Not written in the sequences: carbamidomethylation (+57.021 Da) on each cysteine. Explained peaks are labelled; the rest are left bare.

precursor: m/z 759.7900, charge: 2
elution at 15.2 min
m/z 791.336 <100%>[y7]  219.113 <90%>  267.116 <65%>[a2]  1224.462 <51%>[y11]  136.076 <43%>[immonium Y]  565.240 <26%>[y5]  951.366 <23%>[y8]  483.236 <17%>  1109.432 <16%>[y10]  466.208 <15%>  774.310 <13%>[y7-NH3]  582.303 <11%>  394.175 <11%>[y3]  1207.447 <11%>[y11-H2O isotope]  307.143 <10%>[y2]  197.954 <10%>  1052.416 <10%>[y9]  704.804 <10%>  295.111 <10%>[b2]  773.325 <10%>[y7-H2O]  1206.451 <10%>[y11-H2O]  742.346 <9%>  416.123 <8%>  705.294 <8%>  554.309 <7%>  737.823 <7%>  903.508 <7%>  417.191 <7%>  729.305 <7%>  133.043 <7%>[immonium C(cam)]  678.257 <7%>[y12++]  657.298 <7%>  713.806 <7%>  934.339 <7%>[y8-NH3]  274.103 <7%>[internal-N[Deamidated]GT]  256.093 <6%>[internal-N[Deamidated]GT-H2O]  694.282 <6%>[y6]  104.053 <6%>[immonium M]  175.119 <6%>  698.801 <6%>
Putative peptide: YMN[Deamidated]GTCPEGNSCK [0.99]
Mods: deamidation on N3 | Elemental formula: C59H91N17O24S3 | Precursor error: +4.6 ppm | Bond coverage: 10 of 12 | Precursor neutral mass: 1517.565 Da | Residues whose order the peaks leave open: G9-N10, C12-K13

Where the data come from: The sample was prepared from Homo sapiens. Recorded for this sample: strain: HEK293; material: cells; extract: total proteome; method: SILAC labelling; fraction: 11. Proteolysis: trypsin. Tandem mass spectra were obtained by HCD.